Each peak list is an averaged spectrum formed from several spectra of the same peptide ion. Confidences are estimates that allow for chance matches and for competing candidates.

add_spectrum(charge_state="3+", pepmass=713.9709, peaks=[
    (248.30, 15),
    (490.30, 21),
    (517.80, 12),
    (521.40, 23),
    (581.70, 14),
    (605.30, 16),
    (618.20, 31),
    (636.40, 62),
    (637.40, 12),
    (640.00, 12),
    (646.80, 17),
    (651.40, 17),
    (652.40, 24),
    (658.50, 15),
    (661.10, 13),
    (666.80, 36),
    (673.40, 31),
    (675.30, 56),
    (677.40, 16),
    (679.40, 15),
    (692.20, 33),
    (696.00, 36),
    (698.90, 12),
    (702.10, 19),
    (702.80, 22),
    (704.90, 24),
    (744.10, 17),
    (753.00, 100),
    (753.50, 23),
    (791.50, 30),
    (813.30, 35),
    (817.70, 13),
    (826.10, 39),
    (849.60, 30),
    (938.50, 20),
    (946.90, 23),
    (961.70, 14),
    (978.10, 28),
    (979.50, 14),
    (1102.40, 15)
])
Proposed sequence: DM(+15.99)QVDSVNQEENVDSGETK 99%
Modified residues: oxidation on M2
Calculated mass: 2138.8910 Da
Ions assigned: y_2 (248.30); b_4 (490.30); y_5 (521.40); b_10^2 (581.70); b_5 (605.30); y_11^2 (618.20); y_6 (636.40); y_6+i (637.40); y_12^2 (675.30); b_6 (692.20); b_13-H2O^2 (744.10); b_13^2 (753.00); b_7 (791.50); y_15^2 (826.10); y_8 (849.60); b_17^2 (946.90)

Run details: Biological source: Schizosaccharomyces pombe. Note that fragmentation was by CID. Low-resolution MS/MS; allow 0.5 m/z on fragment masses.